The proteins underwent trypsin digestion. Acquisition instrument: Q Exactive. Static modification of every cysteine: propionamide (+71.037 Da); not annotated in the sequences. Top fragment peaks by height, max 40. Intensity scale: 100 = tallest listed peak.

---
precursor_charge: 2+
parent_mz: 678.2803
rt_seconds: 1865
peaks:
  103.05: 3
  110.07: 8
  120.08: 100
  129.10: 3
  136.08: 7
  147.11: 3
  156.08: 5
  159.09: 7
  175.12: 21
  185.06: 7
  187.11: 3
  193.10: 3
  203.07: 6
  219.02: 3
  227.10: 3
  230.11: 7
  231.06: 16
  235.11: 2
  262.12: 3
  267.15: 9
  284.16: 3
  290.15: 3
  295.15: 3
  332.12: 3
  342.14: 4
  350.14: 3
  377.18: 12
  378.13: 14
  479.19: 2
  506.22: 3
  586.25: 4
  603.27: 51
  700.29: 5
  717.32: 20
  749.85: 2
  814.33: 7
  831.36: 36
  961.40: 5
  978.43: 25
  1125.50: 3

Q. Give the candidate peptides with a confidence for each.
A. DDFFNNPESDR
Reliability: very high
Other possibilities: none in contention

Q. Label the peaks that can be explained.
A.
120.08 → imm. F
603.27 → y(5)
831.36 → y(7)
978.43 → y(8)
175.12 → y(1)
717.32 → y(6)
231.06 → b(2)
378.13 → b(3)
377.18 → y(3)
267.15 → int(FF-CO)
814.33 → y(7)-NH3
203.07 → a(2)
961.40 → y(8)-NH3
700.29 → y(6)-NH3
586.25 → y(5)-NH3
506.22 → y(4)
350.14 → a(3)
262.12 → int(FN)
1125.50 → y(9)
295.15 → int(FF)
290.15 → y(2)
227.10 → int(PE)

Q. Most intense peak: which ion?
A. Peak at m/z 120.08, assigned imm. F: the immonium ion of phenylalanine.

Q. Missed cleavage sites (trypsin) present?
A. None present.